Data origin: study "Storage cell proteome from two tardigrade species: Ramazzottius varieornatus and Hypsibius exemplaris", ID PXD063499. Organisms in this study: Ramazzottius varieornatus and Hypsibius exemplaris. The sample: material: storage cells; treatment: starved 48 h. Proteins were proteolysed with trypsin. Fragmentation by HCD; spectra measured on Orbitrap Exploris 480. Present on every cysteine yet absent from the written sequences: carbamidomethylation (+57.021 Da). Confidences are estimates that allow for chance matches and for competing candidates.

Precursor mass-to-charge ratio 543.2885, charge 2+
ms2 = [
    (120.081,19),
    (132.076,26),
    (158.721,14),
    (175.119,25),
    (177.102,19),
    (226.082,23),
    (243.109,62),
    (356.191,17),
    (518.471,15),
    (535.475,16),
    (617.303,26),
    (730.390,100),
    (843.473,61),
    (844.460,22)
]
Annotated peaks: y1 175.119, y5 617.303, y6 730.390, y7 843.473, b2 243.109, b3 356.191, b2-NH3 226.082
Shortlist:
1) NQIIAQQDR (0.98)
PTMs: none
Elemental formula: C44H76N16O16
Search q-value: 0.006
Observed mass: 1084.562 Da